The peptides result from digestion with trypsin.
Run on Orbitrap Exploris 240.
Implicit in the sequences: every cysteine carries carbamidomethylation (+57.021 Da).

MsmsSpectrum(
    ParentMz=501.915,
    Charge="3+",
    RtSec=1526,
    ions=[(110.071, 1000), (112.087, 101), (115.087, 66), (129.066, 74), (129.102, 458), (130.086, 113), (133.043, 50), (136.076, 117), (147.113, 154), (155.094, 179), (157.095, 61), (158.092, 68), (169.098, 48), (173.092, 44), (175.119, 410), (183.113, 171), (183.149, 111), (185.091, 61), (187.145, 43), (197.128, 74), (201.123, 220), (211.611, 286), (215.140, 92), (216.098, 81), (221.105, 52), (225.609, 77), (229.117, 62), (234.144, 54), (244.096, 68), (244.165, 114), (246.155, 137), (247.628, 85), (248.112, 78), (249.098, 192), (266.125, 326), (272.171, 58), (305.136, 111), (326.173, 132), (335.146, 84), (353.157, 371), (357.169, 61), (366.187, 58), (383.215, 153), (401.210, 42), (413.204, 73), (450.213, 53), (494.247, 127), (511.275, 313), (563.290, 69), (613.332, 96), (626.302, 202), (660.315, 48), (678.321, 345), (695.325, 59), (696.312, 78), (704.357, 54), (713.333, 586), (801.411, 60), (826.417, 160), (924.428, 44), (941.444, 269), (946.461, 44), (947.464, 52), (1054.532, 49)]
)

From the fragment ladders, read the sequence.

The precursor, m/z 501.915 with charge state 3+, has neutral mass 1502.723 Da.

The y series is read from the C-terminus and starts from water plus a proton (19.018):
y1 175.119: +156.101 = R
y2 246.155: +71.036 = A
y3 383.215: +137.060 = H
y4 511.275: +128.060 = Q
y5 626.302: +115.027 = D
y6 713.333: +87.031 = S
y7 826.417: +113.084 = L/I
y8 941.444: +115.027 = D
y9 1054.532: +113.088 = L/I
Gap between the last y ion and the whole peptide (MH+): 449.20 = residues left unassigned

b series (read from the N-terminus; start 1.007, a proton):
b2 266.125: +265.118 = possibly H + Q
b3 353.157: +87.032 = S
b4 450.213: +97.056 = P
b5 563.290: +113.077 = L/I
b6 678.321: +115.031 = D

Together the steps give [gap 265.118]SPLDLSDQHAR, with each open stretch written as its mass. I and L are not distinguished.

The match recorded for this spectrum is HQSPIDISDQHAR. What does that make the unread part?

The gap of 265.118 is HQ, calculated 265.117.
Its calculated mass is 1502.723 Da, and the precursor gives 1502.723.

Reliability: very strong
Interpreted peaks: 110.07 [immonium H], 713.33 [y_6], 175.12 [y_1], 353.16 [b_3], 678.32 [b_6], 266.13 [b_2], 511.28 [y_4], 941.44 [y_8], 201.12 [internal IS], 626.30 [y_5], 249.10 [b_2-NH3], 183.11 [internal IS-H2O], 826.42 [y_7], 383.22 [y_3], 246.16 [y_2], 326.17 [internal PID], 494.25 [y_4-NH3], 112.09 [immonium R-NH3], 247.63 [y_4-NH3 2+], 335.15 [b_3-H2O], 216.10 [internal QS], 248.11 [b_2-H2O], 696.31 [y_6-NH3], 225.61 [b_4 2+], 413.20 [internal SPID], 563.29 [b_5], 158.09 [y_1-NH3], 229.12 [internal ID], 357.17 [y_6 2+], 185.09 [internal SP], 695.33 [y_6-H2O], 366.19 [y_3-NH3], 450.21 [b_4], 1054.53 [y_9], 660.32 [b_6-H2O]